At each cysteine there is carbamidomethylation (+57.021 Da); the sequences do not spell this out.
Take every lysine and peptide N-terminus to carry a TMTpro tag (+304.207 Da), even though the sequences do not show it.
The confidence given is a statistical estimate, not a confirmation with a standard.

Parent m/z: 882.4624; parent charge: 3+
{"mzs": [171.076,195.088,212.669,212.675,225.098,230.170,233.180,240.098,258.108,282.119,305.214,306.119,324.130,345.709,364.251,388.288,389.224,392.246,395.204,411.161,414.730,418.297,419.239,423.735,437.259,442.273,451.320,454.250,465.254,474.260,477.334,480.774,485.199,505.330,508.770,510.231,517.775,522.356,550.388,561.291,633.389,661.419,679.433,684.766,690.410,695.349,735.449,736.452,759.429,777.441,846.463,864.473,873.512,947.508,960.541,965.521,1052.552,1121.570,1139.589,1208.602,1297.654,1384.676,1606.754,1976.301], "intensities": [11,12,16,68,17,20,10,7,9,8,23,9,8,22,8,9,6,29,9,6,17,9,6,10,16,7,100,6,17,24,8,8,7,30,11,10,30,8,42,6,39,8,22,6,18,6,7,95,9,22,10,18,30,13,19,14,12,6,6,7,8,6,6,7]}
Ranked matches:
  SIQGSSTSSSASSTLSHGEVK 90%
Modifications: only the fixed ones | Elemental formula: C97[13C]14H187N27[15N]4O42 | Error: -5.6 ppm | Intensity explained: 65% | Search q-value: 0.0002 | From protein: Disco-interacting protein 2 homolog B (Dip2b, A0ABK0M0J6) | Measured neutral mass: 2644.365 Da | Residues whose order the peaks leave open: S10-A11, S13-L15
Ion assignments: {"451.32": "y1", "736.45": "y4", "550.39": "y2", "633.39": "b3", "873.51": "y5", "505.33": "b2", "392.25": "b1", "305.21": "tag ion", "777.44": "b5", "679.43": "y3", "960.54": "y6", "690.41": "b4", "864.47": "b6", "225.10": "internal-SH", "437.26": "y5(2+)", "965.52": "b7", "947.51": "b7-H2O", "1052.55": "b8", "195.09": "internal-HG", "846.46": "b6-H2O", "395.20": "internal-LSHG", "306.12": "internal-HGE-H2O", "759.43": "b5-H2O", "364.25": "a1", "1297.65": "b11", "477.33": "a2", "480.77": "y6(2+)", "324.13": "internal-HGE", "282.12": "internal-SHG", "661.42": "y3-H2O", "1208.60": "b10-H2O", "1139.59": "b9", "1384.68": "b12", "411.16": "internal-SHGE", "1121.57": "b9-H2O"}

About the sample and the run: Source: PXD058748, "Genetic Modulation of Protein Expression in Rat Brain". Taxon: Rattus norvegicus. Peptides were produced with trypsin as the protease. Fragmentation: HCD; instrument: Orbitrap Fusion.